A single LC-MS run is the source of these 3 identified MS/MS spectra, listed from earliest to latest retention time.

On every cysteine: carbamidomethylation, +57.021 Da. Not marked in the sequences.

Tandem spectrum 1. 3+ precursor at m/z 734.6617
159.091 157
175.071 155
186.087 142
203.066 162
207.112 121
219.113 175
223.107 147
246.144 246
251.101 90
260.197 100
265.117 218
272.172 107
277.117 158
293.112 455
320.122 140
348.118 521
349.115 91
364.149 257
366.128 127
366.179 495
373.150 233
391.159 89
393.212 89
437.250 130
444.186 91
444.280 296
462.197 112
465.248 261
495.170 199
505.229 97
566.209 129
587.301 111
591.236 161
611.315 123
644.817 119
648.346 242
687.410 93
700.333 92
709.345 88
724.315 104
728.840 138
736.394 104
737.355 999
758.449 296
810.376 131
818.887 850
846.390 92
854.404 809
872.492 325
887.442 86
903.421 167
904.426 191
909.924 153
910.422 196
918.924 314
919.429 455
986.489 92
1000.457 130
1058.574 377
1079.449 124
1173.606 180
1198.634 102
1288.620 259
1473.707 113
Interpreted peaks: 159.091 -> immonium W; 175.071 -> a2; 186.087 -> internal GQ; 203.066 -> b2; 223.107 -> internal SY-CO; 251.101 -> internal SY; 260.197 -> y2; 265.117 -> internal YE-CO; 293.112 -> internal YE; 348.118 -> b3-H2O; 364.149 -> internal YEA; 366.128 -> b3; 444.280 -> y4; 495.170 -> b4; 566.209 -> b5; 587.301 -> y10^2+; 644.817 -> y11^2+; 700.333 -> y12-NH3^2+; 728.840 -> y13-NH3^2+; 737.355 -> y13^2+; 758.449 -> y7; 810.376 -> y14-NH3^2+; 818.887 -> y14^2+; 854.404 -> y15^2+; 872.492 -> y8; 909.924 -> y16-H2O^2+; 910.422 -> y16-NH3^2+; 918.924 -> y16^2+; 919.429 -> y16^2+ isotope; 1000.457 -> y17^2+; 1058.574 -> y9; 1173.606 -> y10; 1288.620 -> y11; 1473.707 -> y13
Candidate: DSYEAYGQDDWNGTRPSLK - very strong
Modifications: none | Monoisotopic mass: 2200.9661 Da | Intensity explained: 68% | Order taken from the database: D1-S2, G7-Q8, G13-R15, P16-S17, L18-K19

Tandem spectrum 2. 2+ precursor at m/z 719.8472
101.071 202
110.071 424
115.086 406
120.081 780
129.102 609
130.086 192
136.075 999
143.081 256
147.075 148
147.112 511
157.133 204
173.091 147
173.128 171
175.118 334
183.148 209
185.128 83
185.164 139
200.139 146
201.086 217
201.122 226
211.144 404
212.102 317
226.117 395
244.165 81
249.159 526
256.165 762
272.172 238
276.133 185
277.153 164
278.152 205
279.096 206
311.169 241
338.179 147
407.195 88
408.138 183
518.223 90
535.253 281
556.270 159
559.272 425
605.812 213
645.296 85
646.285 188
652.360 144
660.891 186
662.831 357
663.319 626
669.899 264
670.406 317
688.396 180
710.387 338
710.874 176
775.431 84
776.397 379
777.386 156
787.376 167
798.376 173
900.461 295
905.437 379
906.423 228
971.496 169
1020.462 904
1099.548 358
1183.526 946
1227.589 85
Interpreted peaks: 101.071 -> immonium Q; 115.086 -> a2; 129.102 -> y1-H2O; 130.086 -> y1-NH3; 136.075 -> immonium Y; 143.081 -> b2; 147.112 -> y1; 256.165 -> b3; 278.152 -> y2; 407.195 -> y3; 408.138 -> internal YDE; 518.223 -> y4-NH3; 535.253 -> y4; 646.285 -> y5-NH3; 905.437 -> y7; 1020.462 -> y8; 1183.526 -> y9
Candidate: AAIYDEIQQEMK - very strong
Modifications: none | Monoisotopic mass: 1437.6810 Da | Intensity explained: 38% | Order taken from the database: E6-Q8

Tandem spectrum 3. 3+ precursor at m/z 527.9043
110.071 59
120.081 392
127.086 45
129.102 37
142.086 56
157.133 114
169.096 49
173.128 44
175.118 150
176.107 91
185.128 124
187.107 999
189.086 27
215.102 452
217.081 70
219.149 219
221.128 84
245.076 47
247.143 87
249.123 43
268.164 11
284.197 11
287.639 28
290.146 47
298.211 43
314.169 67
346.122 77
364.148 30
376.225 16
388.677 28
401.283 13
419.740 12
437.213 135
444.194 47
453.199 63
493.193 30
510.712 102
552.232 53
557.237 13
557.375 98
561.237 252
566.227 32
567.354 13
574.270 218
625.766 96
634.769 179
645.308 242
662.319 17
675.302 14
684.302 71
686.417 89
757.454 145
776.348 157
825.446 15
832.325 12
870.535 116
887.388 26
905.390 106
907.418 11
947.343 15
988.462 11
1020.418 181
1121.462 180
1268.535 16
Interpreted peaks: 110.071 -> immonium H; 120.081 -> immonium F; 175.118 -> y1; 187.107 -> a2; 189.086 -> internal TD-CO; 215.102 -> b2; 217.081 -> internal TD; 219.149 -> internal VF-CO; 221.128 -> internal FT-CO; 245.076 -> internal DE; 247.143 -> internal VF; 249.123 -> internal FT; 287.639 -> y4^2+; 290.146 -> y2; 314.169 -> b3; 346.122 -> internal TDE; 364.148 -> internal FTD; 388.677 -> y6^2+; 437.213 -> y3; 444.194 -> y7-H2O^2+; 453.199 -> y7^2+; 493.193 -> internal FTDE; 510.712 -> y8^2+; 552.232 -> y9-H2O^2+; 561.237 -> y9^2+; 574.270 -> y4; 625.766 -> y10-H2O^2+; 634.769 -> y10^2+; 645.308 -> y5; 675.302 -> y11-H2O^2+; 684.302 -> y11^2+; 776.348 -> y6; 887.388 -> y7-H2O; 905.390 -> y7; 1020.418 -> y8; 1121.462 -> y9; 1268.535 -> y10
Candidate: DVVFTDEMAHFDR - very strong
Modifications: none | Monoisotopic mass: 1580.6929 Da | Intensity explained: 80% | Order taken from the database: D1-V2

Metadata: Origin (species): Homo sapiens. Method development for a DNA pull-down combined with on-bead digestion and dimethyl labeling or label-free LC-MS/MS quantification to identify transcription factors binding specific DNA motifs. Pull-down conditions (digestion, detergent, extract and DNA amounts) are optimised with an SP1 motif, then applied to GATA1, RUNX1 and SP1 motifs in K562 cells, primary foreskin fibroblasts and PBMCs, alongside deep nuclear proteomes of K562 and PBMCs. Sample details: strain: K562; treatment: none (nuclear proteome); extract: nuclear extract, FASP digest; method: label-free, UPS2 spike-in. Fragmentation method: HCD.